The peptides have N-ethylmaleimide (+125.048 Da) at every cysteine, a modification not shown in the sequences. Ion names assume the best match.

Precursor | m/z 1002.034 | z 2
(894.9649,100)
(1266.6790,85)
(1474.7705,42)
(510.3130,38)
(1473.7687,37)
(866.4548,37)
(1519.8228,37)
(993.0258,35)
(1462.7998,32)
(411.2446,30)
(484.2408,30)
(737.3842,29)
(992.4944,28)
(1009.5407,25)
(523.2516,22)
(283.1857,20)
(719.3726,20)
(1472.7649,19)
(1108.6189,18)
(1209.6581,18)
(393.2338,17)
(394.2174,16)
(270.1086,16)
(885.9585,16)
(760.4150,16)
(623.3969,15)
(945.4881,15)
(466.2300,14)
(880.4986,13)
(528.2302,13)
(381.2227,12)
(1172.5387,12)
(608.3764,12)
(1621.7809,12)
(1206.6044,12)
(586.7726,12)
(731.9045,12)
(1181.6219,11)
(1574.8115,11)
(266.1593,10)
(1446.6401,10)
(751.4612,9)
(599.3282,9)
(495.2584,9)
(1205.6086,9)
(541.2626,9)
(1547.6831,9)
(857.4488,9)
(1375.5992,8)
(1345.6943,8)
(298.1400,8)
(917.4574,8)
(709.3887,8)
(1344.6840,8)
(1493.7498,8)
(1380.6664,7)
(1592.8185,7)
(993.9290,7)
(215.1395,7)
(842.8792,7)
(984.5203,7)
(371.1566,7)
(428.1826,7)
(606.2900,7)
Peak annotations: y17²⁺ at 894.9649; y11 at 1266.6790; y4 at 510.3130; y16²⁺ at 866.4548; y14 at 1519.8228; p-H2O²⁺ at 993.0258; y13 at 1462.7998; y3 at 411.2446; b5 at 484.2408; b8 at 737.3842; y8 at 1009.5407; b6-H2O at 523.2516; y2 at 283.1857; b8-H2O at 719.3726; y9 at 1108.6189; y10 at 1209.6581; y3-H2O at 393.2338; y3-NH3 at 394.2174; int GPD at 270.1086; y17-H2O²⁺ at 885.9585; y14²⁺ at 760.4150; y5 at 623.3969; y18²⁺ at 945.4881; b5-H2O at 466.2300; y7 at 880.4986; y13²⁺ at 731.9045; b16-H2O at 1574.8115; y2-NH3 at 266.1593; y6 at 751.4612; b6 at 541.2626; y16-H2O²⁺ at 857.4488; a8 at 709.3887; b15 at 1493.7498; b14 at 1380.6664; b16 at 1592.8185; b2 at 215.1395; int TGPD at 371.1566
Match: LTGPDGPVGTVEEQIVQQK[Label:13C(6)15N(2)] 0.99
Calculated monoisotopic mass: 2002.0462 Da
Matched intensity: 71%
Observed mass: 2002.053 Da

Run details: The sample comes from Drosophila melanogaster. For digestion, trypsin was used. The fragmentation method was HCD, and the measurements were made on Q Exactive Plus.